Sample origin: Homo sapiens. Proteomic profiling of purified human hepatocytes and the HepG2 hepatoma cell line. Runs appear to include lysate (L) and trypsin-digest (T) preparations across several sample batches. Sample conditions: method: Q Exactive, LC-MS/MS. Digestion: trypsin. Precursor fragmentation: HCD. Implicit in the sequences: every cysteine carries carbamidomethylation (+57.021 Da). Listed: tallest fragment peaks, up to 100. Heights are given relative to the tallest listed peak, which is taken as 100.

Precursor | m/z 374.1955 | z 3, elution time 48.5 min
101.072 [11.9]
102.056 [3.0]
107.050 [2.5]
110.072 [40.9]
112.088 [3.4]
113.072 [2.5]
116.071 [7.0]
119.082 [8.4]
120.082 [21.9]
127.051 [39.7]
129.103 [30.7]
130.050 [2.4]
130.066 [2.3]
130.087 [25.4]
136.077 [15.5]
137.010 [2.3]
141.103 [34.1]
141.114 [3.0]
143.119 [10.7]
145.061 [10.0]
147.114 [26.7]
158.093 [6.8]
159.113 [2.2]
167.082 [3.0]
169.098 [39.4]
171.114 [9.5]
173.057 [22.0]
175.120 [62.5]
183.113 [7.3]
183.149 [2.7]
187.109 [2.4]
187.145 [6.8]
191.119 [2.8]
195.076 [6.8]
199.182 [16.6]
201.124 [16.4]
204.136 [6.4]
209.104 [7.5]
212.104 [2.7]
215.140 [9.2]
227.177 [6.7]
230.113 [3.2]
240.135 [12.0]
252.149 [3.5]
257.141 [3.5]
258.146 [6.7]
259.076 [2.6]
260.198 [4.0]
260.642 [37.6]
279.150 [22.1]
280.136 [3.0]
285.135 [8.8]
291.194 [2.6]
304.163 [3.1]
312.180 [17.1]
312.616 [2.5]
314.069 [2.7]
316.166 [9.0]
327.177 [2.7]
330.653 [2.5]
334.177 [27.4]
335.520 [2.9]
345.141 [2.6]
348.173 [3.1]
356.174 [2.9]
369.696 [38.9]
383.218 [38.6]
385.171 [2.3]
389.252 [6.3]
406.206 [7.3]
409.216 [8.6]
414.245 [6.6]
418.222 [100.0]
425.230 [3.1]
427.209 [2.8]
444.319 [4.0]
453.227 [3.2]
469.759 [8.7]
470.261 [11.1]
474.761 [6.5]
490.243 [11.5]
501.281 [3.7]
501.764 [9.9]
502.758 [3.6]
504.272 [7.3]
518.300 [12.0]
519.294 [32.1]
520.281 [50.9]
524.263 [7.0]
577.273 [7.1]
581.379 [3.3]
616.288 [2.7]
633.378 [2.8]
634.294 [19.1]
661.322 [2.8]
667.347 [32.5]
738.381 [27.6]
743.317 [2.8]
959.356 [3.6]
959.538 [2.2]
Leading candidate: GDLPAFHAHR
Chance of being right: 0.99
Mods: none | Molecular formula: C50H73N17O13 | Share of listed intensity explained: 57% | Bonds covered: 8 of 9 | Source protein: Cytochrome P450 2E1 (CYP2E1, P05181) | Organism: Homo sapiens | Observed mass: 1119.565 Da
Labelled peaks: 110.07 (imm H) | 112.09 (imm R-NH3) | 120.08 (imm F) | 141.10 (PA-CO internal) | 145.06 (a(2)) | 158.09 (y(1)-NH3) | 169.10 (PA internal) | 173.06 (b(2)) | 175.12 (y(1)) | 209.10 (HA internal) | 257.14 (FH-CO internal) | 258.15 (a(3)) | 260.64 (y(4)(2+)) | 279.15 (y(7)(3+)) | 285.14 (FH internal) | 312.18 (y(2)) | 316.17 (PAF internal) | 334.18 (y(5)(2+)) | 356.17 (AFH internal) | 369.70 (y(6)(2+)) | 383.22 (y(3)) | 418.22 (y(7)(2+)) | 427.21 (AFHA internal) | 453.23 (PAFH internal) | 474.76 (y(8)(2+)) | 520.28 (y(4)) | 524.26 (PAFHA internal) | 661.32 (PAFHAH internal) | 667.35 (y(5)) | 738.38 (y(6))